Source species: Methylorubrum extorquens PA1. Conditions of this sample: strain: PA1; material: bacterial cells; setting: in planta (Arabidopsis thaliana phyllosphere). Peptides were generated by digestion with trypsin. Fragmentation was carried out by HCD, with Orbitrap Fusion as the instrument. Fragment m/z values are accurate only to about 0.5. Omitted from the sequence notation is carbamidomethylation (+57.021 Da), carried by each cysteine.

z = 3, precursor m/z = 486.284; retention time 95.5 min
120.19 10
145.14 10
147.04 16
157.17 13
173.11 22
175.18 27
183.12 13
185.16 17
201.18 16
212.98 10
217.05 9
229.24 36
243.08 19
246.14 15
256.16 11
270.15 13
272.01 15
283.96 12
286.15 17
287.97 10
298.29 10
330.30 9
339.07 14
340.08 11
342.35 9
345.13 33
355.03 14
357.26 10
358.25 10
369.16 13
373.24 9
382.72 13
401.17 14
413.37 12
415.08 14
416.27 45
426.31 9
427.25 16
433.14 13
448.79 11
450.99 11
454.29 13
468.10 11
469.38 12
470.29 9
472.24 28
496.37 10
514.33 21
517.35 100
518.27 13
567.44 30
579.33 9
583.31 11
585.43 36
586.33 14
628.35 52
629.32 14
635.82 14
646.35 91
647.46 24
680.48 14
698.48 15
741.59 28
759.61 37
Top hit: LDTALALLETAVAR
Posterior probability: 99%
Alternative assignments: -
Modifications: none | Share of listed intensity explained: 56% | Bonds covered: 12 of 13 | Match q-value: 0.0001 | Observed mass: 1455.830 Da | Order taken from the database: L1-D2
Assignments:
- y1-18, 157.17
- y1, 175.18
- a2, 201.18
- b2, 229.24
- y2, 246.14
- b3, 330.30
- y3, 345.13
- b4, 401.17
- y4, 416.27
- y9(2+), 472.24
- b5, 514.33
- y5, 517.35
- y5 isotope, 518.27
- b6-18, 567.44
- b6, 585.43
- b6 isotope, 586.33
- y6-18, 628.35
- y6, 646.35
- y6 isotope, 647.46
- b7-18, 680.48
- b7, 698.48
- y7, 759.61